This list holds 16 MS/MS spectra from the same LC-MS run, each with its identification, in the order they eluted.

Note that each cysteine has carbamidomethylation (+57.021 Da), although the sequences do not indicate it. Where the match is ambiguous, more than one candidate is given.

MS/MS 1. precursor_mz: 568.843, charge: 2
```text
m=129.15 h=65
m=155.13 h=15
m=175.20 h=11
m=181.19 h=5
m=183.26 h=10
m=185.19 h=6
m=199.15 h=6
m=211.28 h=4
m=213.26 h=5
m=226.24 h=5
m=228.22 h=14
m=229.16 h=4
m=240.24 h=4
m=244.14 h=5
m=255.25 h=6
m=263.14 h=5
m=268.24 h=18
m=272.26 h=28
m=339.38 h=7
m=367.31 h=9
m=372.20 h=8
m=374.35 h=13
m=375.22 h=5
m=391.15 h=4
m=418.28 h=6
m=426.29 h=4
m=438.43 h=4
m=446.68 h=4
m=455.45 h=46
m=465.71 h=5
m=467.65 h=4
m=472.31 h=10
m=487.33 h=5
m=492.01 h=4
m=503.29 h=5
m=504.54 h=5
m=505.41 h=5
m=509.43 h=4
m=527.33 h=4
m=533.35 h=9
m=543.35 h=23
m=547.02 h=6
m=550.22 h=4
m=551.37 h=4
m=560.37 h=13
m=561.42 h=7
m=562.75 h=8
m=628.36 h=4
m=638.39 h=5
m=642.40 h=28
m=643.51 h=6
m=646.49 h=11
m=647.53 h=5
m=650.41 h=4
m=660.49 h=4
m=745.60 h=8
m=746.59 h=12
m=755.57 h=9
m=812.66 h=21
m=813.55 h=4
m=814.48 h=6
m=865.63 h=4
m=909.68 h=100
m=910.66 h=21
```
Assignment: KVPGIVAAEPR
Confidence in the match: high
Peaks accounted for: 175.20 y1; 211.28 b2-NH3; 228.22 b2; 255.25 y2-NH3; 272.26 y2; 455.45 y9^2; 472.31 y4; 543.35 y5; 642.40 y6; 643.51 y6 iso1; 755.57 y7; 812.66 y8; 813.55 y8 iso1; 865.63 b9; 909.68 y9; 910.66 y9 iso1

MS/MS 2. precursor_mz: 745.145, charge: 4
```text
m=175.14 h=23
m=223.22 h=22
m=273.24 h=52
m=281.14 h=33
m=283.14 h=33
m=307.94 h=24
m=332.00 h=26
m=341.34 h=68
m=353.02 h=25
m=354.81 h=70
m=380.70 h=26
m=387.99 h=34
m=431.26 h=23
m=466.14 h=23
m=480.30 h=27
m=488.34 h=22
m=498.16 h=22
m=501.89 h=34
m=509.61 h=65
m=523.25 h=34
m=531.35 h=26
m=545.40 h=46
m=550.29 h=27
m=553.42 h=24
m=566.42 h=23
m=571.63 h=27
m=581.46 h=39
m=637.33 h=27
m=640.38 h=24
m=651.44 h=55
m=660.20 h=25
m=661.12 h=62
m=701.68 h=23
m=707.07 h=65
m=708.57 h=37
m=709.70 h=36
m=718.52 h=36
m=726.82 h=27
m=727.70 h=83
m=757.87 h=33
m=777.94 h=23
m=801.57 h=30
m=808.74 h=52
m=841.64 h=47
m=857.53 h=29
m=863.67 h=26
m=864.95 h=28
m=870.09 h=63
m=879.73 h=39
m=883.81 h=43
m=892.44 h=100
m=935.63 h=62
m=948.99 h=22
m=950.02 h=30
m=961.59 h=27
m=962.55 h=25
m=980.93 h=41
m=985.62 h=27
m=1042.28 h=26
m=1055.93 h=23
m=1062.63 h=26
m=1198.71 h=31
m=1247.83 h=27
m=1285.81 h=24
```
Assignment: RTPPQQPQNPRPGQVTNTTATPTPAPPK
Confidence in the match: fairly high
Peaks accounted for: 341.34 y3; 509.61 y5; 708.57 b6; 757.87 y22^3 or b21^3; 808.74 y8; 841.64 b15^2; 879.73 y9; 892.44 b16^2; 948.99 b17^2; 980.93 y10

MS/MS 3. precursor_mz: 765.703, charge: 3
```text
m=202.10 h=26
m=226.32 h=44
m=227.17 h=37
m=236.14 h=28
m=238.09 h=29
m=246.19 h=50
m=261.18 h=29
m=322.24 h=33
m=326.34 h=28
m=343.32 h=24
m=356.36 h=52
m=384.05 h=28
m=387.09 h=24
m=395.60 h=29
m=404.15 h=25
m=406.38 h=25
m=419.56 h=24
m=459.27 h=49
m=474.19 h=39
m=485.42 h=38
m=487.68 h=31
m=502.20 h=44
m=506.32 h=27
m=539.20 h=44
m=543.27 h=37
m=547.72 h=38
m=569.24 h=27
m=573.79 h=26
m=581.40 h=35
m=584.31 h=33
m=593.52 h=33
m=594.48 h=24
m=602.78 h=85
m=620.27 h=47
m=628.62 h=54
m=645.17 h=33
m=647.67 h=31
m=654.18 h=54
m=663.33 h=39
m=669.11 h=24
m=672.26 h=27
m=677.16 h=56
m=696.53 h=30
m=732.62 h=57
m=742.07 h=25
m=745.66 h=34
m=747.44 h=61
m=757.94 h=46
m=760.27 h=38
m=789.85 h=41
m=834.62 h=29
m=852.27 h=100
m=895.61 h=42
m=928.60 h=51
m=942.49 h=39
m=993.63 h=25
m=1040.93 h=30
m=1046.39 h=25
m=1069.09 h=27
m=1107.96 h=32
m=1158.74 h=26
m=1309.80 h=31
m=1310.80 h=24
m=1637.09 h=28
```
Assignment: GMESTSPAPKPGDAPQSNAPEVK
Confidence in the match: fairly high
Peaks accounted for: 246.19 y2; 387.09 b4-H2O; 485.42 y9^2; 506.32 b5; 543.27 y5; 569.24 y11-H2O^2; 628.62 b13^2; 672.26 b7-H2O; 852.27 y17^2; 895.61 y18^2; 1309.80 y13; 1310.80 y13 iso1

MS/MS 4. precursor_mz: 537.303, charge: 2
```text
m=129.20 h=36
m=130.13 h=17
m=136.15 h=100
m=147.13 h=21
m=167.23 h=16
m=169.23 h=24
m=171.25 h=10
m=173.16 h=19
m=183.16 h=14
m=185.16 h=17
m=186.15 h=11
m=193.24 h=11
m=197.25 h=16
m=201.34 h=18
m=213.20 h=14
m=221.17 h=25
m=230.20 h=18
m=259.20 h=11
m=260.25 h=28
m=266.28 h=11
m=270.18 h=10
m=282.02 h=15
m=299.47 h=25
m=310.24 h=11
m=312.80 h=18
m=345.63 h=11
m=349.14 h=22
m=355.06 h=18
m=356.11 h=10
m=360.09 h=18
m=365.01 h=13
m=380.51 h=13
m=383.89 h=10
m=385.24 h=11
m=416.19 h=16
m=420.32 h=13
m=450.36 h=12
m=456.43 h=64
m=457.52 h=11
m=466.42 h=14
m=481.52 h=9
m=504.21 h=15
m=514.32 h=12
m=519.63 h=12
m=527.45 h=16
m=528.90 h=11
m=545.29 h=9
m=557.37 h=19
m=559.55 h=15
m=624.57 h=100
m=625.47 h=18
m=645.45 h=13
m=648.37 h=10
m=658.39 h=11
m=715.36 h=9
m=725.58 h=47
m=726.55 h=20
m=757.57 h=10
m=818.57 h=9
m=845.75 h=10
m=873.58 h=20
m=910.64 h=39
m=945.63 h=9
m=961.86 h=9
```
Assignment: YGQTPAPVLK
Confidence in the match: high
Peaks accounted for: 129.20 y1-H2O; 147.13 y1; 193.24 a2; 221.17 b2; 260.25 y2; 312.80 y6^2; 349.14 b3; 450.36 b4; 456.43 y4; 457.52 y4 iso1; 527.45 y5; 624.57 y6; 625.47 y6 iso1; 715.36 b7; 725.58 y7; 726.55 y7 iso1; 910.64 y9

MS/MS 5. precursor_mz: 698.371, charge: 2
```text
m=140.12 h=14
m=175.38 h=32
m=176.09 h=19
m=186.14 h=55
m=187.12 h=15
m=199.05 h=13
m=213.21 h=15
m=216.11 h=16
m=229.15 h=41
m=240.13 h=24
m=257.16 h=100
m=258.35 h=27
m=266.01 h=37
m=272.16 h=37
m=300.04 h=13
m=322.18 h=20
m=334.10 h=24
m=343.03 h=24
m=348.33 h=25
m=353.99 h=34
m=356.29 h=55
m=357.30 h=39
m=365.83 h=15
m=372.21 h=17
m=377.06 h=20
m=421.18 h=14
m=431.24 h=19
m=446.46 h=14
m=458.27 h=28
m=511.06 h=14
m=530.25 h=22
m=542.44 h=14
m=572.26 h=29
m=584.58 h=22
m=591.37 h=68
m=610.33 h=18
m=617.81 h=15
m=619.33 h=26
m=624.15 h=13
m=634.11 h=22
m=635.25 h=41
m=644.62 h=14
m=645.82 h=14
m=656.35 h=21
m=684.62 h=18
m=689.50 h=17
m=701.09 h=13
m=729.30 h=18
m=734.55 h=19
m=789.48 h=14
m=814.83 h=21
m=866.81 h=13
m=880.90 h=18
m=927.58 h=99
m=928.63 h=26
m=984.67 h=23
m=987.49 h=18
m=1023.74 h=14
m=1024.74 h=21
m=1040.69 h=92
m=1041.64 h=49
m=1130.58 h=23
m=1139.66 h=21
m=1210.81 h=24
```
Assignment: NAAVIINNQGEPR
Confidence in the match: high
Peaks accounted for: 175.38 y1; 186.14 b2; 229.15 a3; 240.13 b3-NH3; 257.16 b3; 272.16 y2; 356.29 b4; 458.27 y4; 689.50 precursor-H2O^2; 927.58 y8; 928.63 y8 iso1; 1040.69 y9; 1041.64 y9 iso1; 1139.66 y10; 1210.81 y11

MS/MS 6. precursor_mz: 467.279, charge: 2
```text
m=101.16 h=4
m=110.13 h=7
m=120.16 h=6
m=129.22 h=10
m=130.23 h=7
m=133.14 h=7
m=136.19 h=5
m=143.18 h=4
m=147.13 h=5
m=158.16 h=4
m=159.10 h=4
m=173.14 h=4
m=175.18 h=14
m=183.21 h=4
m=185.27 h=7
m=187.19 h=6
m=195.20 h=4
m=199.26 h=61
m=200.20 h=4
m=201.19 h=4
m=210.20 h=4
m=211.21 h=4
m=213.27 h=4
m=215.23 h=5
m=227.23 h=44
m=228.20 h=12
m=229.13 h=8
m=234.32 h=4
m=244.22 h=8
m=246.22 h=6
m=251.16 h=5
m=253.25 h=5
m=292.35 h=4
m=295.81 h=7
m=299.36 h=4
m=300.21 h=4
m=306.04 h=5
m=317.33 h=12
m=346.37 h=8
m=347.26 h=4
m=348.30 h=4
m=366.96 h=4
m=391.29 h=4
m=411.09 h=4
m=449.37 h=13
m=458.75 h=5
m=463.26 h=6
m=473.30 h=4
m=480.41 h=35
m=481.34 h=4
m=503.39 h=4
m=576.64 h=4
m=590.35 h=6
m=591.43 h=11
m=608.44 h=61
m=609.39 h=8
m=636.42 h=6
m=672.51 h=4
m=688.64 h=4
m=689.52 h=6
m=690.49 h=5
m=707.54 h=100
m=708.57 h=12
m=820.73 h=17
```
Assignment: LLVQYAAR
Confidence in the match: high
Peaks accounted for: 136.19 Y immonium; 175.18 y1; 199.26 a2; 227.23 b2; 246.22 y2; 299.36 y3-H2O; 317.33 y3; 480.41 y4; 481.34 y4 iso1; 591.43 y5-NH3; 608.44 y5; 609.39 y5 iso1; 688.64 b6; 689.52 y6-H2O; 707.54 y6; 708.57 y6 iso1; 820.73 y7

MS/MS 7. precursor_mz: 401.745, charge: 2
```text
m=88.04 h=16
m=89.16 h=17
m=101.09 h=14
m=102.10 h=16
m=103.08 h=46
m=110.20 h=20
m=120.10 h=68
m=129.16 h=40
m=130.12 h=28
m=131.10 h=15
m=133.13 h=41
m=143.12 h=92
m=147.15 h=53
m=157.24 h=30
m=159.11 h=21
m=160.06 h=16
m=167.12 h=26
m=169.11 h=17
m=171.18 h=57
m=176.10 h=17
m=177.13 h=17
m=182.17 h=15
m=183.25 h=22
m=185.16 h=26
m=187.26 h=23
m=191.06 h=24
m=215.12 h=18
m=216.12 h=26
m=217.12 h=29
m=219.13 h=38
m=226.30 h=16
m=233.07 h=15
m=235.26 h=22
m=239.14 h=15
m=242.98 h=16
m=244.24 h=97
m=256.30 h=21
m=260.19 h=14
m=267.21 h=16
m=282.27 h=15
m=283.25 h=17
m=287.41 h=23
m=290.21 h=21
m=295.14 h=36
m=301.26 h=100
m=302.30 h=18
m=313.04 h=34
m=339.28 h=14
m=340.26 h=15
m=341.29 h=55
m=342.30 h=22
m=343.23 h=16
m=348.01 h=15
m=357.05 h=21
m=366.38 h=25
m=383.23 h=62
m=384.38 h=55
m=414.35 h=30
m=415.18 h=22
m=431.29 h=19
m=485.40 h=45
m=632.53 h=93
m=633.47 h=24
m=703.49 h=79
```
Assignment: VAFALGPK
Confidence in the match: high
Peaks accounted for: 120.10 F immonium; 129.16 y1-H2O; 143.12 a2; 147.15 y1; 171.18 b2; 244.24 y2; 283.25 y3-H2O; 290.21 a3; 301.26 y3; 414.35 y4; 485.40 y5; 632.53 y6; 633.47 y6 iso1; 703.49 y7

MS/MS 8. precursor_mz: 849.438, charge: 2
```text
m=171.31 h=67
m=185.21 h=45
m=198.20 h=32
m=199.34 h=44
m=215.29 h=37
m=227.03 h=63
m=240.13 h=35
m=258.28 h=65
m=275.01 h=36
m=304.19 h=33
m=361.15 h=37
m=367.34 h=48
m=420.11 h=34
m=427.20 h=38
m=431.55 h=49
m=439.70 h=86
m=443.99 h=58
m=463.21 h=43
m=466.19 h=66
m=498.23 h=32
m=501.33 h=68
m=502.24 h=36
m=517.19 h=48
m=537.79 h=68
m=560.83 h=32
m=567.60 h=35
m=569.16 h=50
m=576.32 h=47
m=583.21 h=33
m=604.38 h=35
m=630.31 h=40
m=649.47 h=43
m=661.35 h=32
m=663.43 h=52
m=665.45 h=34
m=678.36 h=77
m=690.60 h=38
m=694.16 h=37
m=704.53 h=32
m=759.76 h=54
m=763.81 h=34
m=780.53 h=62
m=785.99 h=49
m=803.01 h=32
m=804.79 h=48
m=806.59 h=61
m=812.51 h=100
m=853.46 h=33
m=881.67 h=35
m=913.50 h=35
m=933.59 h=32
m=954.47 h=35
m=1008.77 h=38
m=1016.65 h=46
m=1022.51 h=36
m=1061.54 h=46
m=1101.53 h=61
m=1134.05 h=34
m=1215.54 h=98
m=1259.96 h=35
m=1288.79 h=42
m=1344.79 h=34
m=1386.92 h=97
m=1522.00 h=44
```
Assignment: VVLPEVQTQQDDAQK
Confidence in the match: fairly high
Peaks accounted for: 171.31 a2; 199.34 b2; 275.01 y2; 576.32 y5; 694.16 y12^2; 704.53 y6; 933.59 y8; 1061.54 y9; 1386.92 y12

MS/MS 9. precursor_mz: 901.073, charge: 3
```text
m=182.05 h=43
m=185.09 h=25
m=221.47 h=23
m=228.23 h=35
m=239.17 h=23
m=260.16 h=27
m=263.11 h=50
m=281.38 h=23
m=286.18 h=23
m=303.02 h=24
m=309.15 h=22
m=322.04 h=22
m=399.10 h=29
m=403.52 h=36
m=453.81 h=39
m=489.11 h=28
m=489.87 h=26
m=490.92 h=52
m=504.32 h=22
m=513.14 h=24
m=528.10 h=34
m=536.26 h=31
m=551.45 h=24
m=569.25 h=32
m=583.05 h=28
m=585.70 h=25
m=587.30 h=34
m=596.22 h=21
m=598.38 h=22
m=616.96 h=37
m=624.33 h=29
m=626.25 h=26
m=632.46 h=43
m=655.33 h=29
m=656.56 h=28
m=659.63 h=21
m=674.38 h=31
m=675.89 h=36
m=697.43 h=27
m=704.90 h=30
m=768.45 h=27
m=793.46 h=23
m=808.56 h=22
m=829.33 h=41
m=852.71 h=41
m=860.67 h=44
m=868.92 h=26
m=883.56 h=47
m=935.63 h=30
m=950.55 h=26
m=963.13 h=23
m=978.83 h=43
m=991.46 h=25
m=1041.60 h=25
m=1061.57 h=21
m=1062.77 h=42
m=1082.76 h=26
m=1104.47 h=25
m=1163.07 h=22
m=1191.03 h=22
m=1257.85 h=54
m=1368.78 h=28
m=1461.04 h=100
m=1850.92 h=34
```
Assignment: DM[Oxidation]FGAAQNTTSTPSDVTTYGADLHGK
Confidence in the match: fairly high
Peaks accounted for: 263.11 b2; 551.45 y5-H2O; 569.25 y5; 697.43 y7; 860.67 y8; 1062.77 y10; 1082.76 y21^2; 1850.92 y18

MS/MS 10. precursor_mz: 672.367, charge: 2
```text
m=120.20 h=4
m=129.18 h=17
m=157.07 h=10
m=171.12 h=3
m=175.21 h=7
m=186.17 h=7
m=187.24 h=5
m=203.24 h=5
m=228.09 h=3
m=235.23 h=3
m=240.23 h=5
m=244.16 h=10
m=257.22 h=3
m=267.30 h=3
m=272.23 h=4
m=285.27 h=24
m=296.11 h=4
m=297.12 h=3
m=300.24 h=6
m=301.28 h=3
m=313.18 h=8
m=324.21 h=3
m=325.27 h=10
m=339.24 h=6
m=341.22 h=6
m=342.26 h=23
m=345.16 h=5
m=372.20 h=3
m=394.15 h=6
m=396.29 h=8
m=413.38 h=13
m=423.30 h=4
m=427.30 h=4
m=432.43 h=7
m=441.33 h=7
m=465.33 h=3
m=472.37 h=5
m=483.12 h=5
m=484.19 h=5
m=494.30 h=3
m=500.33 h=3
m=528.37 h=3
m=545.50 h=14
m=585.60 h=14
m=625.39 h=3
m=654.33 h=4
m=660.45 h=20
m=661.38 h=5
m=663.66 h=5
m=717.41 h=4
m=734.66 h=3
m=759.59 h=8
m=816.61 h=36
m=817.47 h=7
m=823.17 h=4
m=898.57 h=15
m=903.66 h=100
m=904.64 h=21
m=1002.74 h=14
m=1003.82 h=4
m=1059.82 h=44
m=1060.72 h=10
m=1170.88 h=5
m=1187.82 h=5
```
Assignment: GVQGVSGVDISGLR
Confidence in the match: high
Peaks accounted for: 129.18 a2; 175.21 y1; 257.22 a3; 267.30 b3-H2O; 285.27 b3; 325.27 b4-NH3; 342.26 b4; 413.38 a5; 423.30 b5-H2O; 432.43 y4; 441.33 b5; 500.33 a6; 528.37 b6; 545.50 y5; 585.60 y12-H2O^2 or b7; 660.45 y6; 661.38 y6 iso1; 663.66 precursor-H2O^2; 759.59 y7; 816.61 y8; 817.47 y8 iso1; 903.66 y9; 904.64 y9 iso1; 1002.74 y10; 1003.82 y10 iso1; 1059.82 y11; 1060.72 y11 iso1; 1187.82 y12

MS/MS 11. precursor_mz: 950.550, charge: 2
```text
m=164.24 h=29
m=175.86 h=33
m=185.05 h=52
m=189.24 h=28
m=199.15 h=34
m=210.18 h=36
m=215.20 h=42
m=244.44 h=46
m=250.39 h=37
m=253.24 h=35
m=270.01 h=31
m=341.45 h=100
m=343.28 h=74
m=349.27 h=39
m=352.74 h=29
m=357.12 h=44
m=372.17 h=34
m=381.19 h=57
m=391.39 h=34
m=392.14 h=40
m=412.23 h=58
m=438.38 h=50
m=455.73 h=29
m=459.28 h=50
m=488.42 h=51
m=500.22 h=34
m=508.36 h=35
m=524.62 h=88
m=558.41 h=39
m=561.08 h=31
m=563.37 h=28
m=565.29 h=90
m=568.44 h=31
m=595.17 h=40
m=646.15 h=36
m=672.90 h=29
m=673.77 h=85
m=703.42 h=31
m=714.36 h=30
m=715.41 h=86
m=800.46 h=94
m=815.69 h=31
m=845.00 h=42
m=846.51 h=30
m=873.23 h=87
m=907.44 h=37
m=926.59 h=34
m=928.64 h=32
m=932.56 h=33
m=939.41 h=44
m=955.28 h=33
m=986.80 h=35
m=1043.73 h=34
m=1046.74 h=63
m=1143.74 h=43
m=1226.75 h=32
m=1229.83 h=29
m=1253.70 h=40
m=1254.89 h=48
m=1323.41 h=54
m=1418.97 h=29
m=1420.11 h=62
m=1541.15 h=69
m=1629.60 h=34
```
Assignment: LANLAYDSGKPVIVVVNK
Confidence in the match: fairly high
Peaks accounted for: 185.05 b2; 412.23 b4; 459.28 y4; 558.41 y5; 646.15 b6; 1229.83 b12; 1254.89 y12

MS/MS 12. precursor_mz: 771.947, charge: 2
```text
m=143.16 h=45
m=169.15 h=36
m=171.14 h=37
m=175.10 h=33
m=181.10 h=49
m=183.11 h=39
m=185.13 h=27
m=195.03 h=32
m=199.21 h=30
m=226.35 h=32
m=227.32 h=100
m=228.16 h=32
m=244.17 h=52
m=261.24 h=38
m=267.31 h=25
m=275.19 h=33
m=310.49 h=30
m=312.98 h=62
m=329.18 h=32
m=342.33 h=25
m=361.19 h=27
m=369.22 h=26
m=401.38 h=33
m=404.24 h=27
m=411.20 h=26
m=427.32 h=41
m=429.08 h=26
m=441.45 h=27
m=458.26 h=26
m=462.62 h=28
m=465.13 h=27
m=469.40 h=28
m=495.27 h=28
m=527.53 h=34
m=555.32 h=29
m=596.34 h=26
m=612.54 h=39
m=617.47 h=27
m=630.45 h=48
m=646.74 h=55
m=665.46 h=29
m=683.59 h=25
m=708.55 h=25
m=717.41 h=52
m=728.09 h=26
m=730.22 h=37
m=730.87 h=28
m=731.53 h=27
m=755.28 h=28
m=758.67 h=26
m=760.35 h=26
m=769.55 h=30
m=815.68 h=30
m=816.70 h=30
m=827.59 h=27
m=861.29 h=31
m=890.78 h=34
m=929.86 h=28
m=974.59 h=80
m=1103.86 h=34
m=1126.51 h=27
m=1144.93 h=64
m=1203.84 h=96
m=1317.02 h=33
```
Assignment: ILITGATGGIGLETAR
Confidence in the match: fairly high
Peaks accounted for: 175.10 y1; 199.21 a2; 227.32 b2; 441.45 b4; 458.26 y4-H2O; 646.74 y6; 974.59 y10; 1203.84 y13; 1317.02 y14

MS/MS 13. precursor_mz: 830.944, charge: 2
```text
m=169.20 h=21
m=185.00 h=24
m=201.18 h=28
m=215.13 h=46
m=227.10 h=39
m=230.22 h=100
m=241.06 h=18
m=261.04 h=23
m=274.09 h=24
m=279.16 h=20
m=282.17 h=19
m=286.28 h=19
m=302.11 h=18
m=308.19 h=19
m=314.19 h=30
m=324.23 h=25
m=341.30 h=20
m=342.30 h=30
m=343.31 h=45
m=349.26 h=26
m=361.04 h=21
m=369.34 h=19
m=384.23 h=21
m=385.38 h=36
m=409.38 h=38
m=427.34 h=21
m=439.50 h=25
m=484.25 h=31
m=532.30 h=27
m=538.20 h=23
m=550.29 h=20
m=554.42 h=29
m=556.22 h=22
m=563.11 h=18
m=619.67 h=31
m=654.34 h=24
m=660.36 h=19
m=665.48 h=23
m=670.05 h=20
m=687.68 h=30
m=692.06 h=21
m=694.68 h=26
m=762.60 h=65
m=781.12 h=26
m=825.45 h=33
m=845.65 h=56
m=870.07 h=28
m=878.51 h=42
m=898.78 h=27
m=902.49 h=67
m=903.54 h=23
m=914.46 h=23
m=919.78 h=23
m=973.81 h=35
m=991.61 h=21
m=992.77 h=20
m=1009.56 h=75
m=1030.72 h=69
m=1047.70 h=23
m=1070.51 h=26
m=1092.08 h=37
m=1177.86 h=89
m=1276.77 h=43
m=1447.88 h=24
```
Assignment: DVVAVFGAGPVGQFAAR
Confidence in the match: high
Peaks accounted for: 215.13 b2; 286.28 a3; 314.19 b3; 385.38 b4; 484.25 b5; 660.36 a7; 845.65 y8; 902.49 y9; 903.54 y9 iso1; 973.81 y10; 1030.72 y11; 1177.86 y12; 1276.77 y13

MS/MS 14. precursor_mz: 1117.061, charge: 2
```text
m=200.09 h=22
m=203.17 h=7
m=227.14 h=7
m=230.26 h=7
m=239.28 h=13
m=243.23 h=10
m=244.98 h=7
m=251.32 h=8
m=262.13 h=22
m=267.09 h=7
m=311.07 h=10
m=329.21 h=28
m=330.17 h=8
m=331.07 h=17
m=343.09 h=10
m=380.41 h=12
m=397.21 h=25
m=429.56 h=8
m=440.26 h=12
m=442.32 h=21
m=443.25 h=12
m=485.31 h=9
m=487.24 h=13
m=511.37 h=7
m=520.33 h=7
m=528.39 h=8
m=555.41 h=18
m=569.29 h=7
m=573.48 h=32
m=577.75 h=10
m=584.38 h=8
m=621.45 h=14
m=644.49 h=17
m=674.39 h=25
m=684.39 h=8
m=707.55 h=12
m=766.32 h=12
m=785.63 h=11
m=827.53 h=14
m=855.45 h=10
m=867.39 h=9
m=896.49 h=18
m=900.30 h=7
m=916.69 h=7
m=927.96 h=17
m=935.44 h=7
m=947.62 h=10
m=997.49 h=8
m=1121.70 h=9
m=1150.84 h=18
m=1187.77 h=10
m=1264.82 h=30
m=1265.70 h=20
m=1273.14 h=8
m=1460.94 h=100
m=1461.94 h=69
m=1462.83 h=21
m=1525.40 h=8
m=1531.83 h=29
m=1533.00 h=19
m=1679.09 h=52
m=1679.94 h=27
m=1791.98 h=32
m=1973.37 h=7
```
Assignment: EAQILFAPVDTEQFAPAETR
Confidence in the match: fairly high
Peaks accounted for: 329.21 b3; 442.32 b4; 555.41 b5; 573.48 y5; 644.49 y6; 684.39 b6-H2O; 896.49 y16^2; 1264.82 y11; 1265.70 y11 iso1; 1460.94 y13; 1461.94 y13 iso1; 1531.83 y14; 1533.00 y14 iso1; 1679.09 y15; 1679.94 y15 iso1; 1791.98 y16

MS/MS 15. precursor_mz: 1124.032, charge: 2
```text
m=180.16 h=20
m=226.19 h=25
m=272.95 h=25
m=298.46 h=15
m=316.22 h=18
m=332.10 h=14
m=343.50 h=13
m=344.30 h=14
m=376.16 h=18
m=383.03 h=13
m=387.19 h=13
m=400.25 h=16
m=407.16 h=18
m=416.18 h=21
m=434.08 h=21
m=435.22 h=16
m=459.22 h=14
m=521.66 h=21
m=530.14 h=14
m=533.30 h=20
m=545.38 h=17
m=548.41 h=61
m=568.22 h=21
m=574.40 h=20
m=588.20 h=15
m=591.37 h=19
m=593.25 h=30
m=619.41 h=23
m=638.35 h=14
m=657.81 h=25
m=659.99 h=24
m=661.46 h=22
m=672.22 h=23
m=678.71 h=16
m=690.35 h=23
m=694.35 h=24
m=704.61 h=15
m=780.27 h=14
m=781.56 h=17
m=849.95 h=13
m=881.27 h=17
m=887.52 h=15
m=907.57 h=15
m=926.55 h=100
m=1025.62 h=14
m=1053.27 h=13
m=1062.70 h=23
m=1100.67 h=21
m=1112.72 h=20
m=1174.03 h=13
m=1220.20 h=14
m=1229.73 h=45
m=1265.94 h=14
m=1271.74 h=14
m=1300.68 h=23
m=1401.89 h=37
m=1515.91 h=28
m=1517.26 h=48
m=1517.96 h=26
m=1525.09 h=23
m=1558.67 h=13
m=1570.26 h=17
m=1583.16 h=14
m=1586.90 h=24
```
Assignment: ATDFLLANTAEVDSYDAFQR
Confidence in the match: fairly high
Peaks accounted for: 521.66 y4; 548.41 b5; 619.41 y5-NH3; 661.46 b6; 704.61 a7; 781.56 y6-H2O; 1100.67 y9; 1229.73 y10; 1300.68 y11; 1401.89 y12; 1515.91 y13; 1586.90 y14

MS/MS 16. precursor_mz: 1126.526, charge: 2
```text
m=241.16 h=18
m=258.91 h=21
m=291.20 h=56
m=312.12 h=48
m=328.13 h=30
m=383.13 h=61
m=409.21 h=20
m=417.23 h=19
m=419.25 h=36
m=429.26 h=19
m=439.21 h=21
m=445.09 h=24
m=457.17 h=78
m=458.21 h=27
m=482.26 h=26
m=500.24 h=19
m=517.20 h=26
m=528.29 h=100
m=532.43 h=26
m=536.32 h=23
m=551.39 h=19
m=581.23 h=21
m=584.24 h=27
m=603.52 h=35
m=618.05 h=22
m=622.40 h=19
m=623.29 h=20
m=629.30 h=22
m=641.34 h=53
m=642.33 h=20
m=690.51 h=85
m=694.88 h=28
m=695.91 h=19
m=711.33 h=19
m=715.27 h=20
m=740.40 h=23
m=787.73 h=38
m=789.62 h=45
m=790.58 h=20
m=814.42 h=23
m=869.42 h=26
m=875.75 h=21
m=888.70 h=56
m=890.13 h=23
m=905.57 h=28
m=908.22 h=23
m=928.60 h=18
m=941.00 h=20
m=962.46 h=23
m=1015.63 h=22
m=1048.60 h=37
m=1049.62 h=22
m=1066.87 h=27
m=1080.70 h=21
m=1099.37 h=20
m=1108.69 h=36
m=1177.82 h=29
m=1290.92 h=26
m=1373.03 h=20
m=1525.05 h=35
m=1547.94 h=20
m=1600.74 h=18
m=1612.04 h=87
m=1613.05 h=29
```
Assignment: [Gln->pyro-Glu]-QSEEAISSM[Oxidation]LECVVSALQSGK
Confidence in the match: high
Peaks accounted for: 291.20 y3; 328.13 b3; 419.25 y4; 429.26 a4; 439.21 b4-H2O; 457.17 b4; 458.21 b4 iso1; 500.24 a5; 528.29 b5; 532.43 y5; 603.52 y6; 623.29 b6-H2O; 641.34 b6; 642.33 b6 iso1; 690.51 y7; 711.33 b7-NH3; 789.62 y8; 790.58 y8 iso1; 888.70 y9; 962.46 b9; 1048.60 y10; 1049.62 y10 iso1; 1177.82 y11; 1290.92 y12; 1525.05 y14; 1612.04 y15; 1613.05 y15 iso1

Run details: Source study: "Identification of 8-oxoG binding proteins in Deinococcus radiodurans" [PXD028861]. Sample source (organism): Deinococcus radiodurans R1 = ATCC 13939 = DSM 20539. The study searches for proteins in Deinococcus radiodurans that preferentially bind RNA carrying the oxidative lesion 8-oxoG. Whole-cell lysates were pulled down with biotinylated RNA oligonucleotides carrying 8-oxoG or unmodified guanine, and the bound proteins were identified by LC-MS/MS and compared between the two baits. The sample: strain: R1 (ATCC 13939); material: whole-cell lysate; genotype: wild type; treatment: 8-oxoG-modified RNA bait; medium: TGY; time: harvested at OD600 0.8; extract: RNA affinity pull-down eluate. The protein sample was treated with trypsin for digestion. Note that fragmentation was by HCD. Fragment masses are of low resolution, good to about 0.5 m/z.